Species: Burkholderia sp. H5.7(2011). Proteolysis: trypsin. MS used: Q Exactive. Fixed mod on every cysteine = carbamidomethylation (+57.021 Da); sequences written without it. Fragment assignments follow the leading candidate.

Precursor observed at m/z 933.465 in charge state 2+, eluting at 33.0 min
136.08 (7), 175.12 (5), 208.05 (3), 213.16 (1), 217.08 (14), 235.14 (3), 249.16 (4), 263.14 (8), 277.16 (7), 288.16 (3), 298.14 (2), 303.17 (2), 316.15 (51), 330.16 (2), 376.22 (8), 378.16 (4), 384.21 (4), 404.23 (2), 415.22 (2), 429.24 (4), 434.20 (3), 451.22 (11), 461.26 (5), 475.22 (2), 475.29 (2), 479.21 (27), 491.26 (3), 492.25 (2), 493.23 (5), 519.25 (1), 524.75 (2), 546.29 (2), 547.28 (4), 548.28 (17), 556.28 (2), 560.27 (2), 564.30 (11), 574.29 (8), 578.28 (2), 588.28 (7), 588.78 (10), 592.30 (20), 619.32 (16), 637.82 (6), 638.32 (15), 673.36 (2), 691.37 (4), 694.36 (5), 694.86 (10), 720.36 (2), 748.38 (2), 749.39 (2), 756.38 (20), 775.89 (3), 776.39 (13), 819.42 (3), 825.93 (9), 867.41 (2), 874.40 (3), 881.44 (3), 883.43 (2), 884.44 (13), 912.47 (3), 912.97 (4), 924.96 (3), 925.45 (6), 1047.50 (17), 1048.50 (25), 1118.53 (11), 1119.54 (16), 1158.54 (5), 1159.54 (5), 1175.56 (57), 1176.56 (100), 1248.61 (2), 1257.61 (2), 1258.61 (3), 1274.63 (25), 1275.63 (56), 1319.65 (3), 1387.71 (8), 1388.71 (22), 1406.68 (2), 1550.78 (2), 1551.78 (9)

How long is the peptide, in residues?
The peptide is 17 residues long.

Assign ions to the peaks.
136.08 -> Imm-Y | 175.12 -> y(1) | 217.08 -> b(2) | 288.16 -> a(3) | 298.14 -> b(3)-H2O | 303.17 -> y(2) | 316.15 -> b(3) | 376.22 -> int VYL | 378.16 -> int DVY | 404.23 -> y(3) | 451.22 -> a(4) | 479.21 -> b(4) | 548.28 -> y(5) | 564.30 -> a(5) | 574.29 -> b(5)-H2O | 592.30 -> b(5) | 619.32 -> y(6) | 637.82 -> y(12)++ | 694.36 -> y(13)++ | 756.38 -> y(7) | 775.89 -> y(14)++ | 819.42 -> b(8) | 867.41 -> y(8)-NH3 | 884.44 -> y(8) | 1047.50 -> y(9) | 1257.61 -> y(12)-NH3 | 1258.61 -> y(12)-NH3 isotope | 1274.63 -> y(12) | 1387.71 -> y(13) | 1550.78 -> y(14)

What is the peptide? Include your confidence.
TDVYLIGGYQHASGTQR (confidence 0.99)

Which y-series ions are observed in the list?
y1, y2, y3, y5, y6, y7, y8, y9, y12, y13 and y14.